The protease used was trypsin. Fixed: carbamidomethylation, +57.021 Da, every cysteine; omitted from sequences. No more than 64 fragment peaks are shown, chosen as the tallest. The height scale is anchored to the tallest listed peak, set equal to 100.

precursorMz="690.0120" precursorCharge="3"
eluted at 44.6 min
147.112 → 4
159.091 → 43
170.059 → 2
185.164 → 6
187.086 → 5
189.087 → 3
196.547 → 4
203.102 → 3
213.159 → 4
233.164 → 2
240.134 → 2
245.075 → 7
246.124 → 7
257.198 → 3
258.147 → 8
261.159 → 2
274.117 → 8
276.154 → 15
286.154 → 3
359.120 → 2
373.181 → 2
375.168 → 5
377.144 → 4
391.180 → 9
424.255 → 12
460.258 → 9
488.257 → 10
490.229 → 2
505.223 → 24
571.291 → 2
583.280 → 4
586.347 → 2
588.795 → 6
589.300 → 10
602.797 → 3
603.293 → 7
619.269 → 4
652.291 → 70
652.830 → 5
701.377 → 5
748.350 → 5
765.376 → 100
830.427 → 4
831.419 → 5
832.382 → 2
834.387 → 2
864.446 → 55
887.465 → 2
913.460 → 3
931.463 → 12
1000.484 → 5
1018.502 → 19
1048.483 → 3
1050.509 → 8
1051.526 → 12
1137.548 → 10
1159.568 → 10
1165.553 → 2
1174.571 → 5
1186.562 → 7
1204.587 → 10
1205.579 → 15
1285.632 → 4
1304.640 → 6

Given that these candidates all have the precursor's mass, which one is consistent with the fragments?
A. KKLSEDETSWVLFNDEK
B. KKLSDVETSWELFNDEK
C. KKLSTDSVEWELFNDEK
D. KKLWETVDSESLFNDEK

A - KKLSEDETSWVLFNDEK. Match counts for b and y ions: 17 for A, 7 for B, 7 for C and 7 for D.

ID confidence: 99%
Peak labels:
765.376	y6+
652.291	y5+
864.446	y7+
159.091	imm W
505.223	y4+
1018.502	b9+
276.154	y2+
931.463	b8+
1204.587	b10+
1137.548	y9+
391.180	y3+
258.147	y2-H2O+
274.117	SW internal
1050.509	y8+
246.124	SW-CO internal
1186.562	b10-H2O+
245.075	ED internal
185.164	VL-CO internal
375.168	TSW internal
1000.484	b9-H2O+
701.377	b6+
748.350	y6-NH3+
187.086	y3-H2O++
1285.632	b11-H2O+
377.144	FND internal
213.159	VL internal
147.112	y1+
830.427	b7+
286.154	WV internal
913.460	b8-H2O+
189.087	TS internal
602.797	b10++
257.198	b2+
233.164	LF-CO internal
586.347	b5+
261.159	LF internal
490.229	LFND internal
359.120	NDE internal